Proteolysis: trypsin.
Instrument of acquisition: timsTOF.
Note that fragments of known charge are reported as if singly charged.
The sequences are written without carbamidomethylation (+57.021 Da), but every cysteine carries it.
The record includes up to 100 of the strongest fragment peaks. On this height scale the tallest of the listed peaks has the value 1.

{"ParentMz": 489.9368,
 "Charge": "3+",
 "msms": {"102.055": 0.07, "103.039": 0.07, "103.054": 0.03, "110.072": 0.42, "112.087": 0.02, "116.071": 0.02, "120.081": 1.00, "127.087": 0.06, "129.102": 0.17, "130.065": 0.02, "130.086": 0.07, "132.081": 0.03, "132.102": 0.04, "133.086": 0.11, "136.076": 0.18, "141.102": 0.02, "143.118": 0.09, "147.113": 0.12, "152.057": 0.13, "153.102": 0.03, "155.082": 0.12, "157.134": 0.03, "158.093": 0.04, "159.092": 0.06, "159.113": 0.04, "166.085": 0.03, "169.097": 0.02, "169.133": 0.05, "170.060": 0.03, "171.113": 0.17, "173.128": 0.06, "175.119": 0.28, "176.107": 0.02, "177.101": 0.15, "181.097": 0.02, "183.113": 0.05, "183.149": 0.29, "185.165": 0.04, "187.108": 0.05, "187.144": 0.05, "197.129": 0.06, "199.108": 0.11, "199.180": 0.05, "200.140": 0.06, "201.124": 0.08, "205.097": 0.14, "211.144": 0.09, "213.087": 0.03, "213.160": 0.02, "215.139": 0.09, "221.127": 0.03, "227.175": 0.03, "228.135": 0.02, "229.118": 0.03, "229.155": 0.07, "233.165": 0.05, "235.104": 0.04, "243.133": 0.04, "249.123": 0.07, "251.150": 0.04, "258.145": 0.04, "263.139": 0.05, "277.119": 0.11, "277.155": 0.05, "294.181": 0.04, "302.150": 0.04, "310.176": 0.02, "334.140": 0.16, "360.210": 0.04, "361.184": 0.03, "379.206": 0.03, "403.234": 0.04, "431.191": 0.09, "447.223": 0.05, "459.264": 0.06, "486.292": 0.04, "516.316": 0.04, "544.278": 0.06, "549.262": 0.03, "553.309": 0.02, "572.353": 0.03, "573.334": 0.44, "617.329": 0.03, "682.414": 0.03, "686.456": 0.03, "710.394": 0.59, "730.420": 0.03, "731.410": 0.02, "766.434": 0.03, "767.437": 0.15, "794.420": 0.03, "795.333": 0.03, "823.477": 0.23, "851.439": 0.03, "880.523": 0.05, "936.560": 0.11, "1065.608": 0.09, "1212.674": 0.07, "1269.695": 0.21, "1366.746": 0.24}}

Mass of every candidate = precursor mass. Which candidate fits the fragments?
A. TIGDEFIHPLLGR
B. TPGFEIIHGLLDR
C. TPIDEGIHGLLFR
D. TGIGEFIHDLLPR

(B)

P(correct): 99%
What each peak is: y(1) at 175.119; y(3) at 403.234; y(4) at 516.316; y(5) at 573.334; y(6) at 710.394; y(7) at 823.477; y(8) at 936.560; y(9) at 1065.608; y(10) at 1212.674; y(11) at 1269.695; y(12) at 1366.746; b(2) at 199.108; y(1)-NH3 at 158.093; b(2)-H2O at 181.097; a(2) at 171.113; a(3) at 228.135; int(PG-CO) at 127.087; int(PG) at 155.082; int(GF-CO) at 177.101; int(II-CO) at 199.180; int(LD-CO) at 201.124; int(GF) at 205.097; int(EI-CO) at 215.139; int(II) at 227.175; int(LD) at 229.118; int(EI) at 243.133; int(FE-CO) at 249.123; int(IH) at 251.150; int(FE) at 277.119; int(PGF) at 302.150; int(GFE) at 334.140; int(PGFE) at 431.191; int(GFEI) at 447.223; int(PGFEI) at 544.278; imm E at 102.055; imm H at 110.072; imm R-NH3 at 112.087; imm F at 120.081